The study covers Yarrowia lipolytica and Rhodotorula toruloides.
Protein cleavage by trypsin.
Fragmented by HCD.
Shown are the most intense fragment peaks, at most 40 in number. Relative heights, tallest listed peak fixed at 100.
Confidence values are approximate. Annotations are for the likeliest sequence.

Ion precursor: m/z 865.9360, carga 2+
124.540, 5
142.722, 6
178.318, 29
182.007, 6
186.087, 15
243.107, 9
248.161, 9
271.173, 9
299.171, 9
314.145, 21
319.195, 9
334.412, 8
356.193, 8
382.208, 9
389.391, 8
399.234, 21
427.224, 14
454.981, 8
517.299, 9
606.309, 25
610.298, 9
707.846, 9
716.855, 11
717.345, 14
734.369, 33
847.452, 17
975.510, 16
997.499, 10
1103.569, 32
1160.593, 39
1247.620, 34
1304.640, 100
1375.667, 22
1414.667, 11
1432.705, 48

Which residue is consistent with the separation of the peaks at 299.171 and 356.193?
They sit 57.022 apart, and that matches glycine (G) (residue mass 57.021).

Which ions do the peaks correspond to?
248.161	y(2) +TK
319.195	y(3) +A
606.309	y(6) +GTE
734.369	y(7) +Q
847.452	y(8) +I
975.510	y(9) +Q
1103.569	y(11) +GA
1160.593	y(12) +G
1247.620	y(13) +S
1304.640	y(14) +G
1375.667	y(15) +A
1432.705	y(16) +G
716.855	y(16)++
186.087	b(3) +GGA
299.171	b(4) +L
356.193	b(5) +G
997.499	b(13)
717.345	y(7)-NH3
707.846	y(16)-H2O++
610.298	b(9)-H2O
314.145	internal GGAQ

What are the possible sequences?
GGALGAGSGGAQIQGTEATK
Posterior probability: 0.99
Alternatives: none close

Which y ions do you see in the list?
y2, y3, y6, y7, y8, y9, y11, y12, y13, y14, y15 and y16.

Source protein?
cytochrome-b5 reductase (RHTO0S_16e04874g, A0A061BEA0, Rhodotorula toruloides), residues 73 to 92; number of other genes with the same peptide: 1.

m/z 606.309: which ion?
m/z 606.309 is identified as y(6), representing the last 6 residues (GTEATK), charge 1+.

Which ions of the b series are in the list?
b3, b4, b5 and b13.